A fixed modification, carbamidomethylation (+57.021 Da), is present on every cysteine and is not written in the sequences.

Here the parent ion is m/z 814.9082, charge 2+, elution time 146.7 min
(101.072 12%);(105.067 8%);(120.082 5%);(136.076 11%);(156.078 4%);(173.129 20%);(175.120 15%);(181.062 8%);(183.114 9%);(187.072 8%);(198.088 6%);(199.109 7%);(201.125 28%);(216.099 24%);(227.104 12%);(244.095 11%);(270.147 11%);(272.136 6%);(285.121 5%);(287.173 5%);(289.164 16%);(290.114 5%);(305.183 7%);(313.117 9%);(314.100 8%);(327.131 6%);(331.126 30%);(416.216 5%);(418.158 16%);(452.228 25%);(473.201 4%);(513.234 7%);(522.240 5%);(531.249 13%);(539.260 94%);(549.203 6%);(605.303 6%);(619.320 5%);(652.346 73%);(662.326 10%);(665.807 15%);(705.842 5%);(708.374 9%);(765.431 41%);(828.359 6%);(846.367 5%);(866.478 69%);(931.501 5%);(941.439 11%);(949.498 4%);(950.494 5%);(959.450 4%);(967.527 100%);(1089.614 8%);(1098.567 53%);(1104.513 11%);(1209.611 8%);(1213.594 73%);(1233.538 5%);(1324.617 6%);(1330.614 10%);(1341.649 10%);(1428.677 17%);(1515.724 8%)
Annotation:
y1 175.12
y2 289.16
y3 452.23
y4 539.26
y5 652.35
y6 765.43
y7 866.48
y8 967.53
y9 1098.57
y10 1213.59
y11 1341.65
y12 1428.68
y13 1515.72
b2 201.13
b4 416.22
b5 531.25
y2-NH3 272.14
y8-NH3 950.49
y11-NH3 1324.62
y11-H2O 2+ 662.33
y12-H2O 2+ 705.84
b2-H2O 183.11
b3-H2O 270.15
b5-H2O 513.23
b8-H2O 846.37
b9-H2O 959.45
a2 173.13
internal SQ-H2O 198.09
internal SQ 216.10
internal QD 244.10
internal SQD-H2O 313.12
internal SQD 331.13
internal SSQD 418.16
Q immonium 101.07
Y immonium 136.08
Match: LSSQDMTTLLSYNR
P(correct): 0.99
Other candidates: -
Modified residues: none
Elemental formula: C68H113N19O25S
Protein: Aldo-keto reductase family 1 member B1 (AKR1B1, P15121)
Protein positions: 281-294
Species: Homo sapiens
Measured neutral mass: 1627.802 Da
Residues whose order the peaks leave open: none

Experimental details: The sample was taken from Homo sapiens. The sample: method: Q Exactive, LC-MS/MS. Ions fragmented via HCD.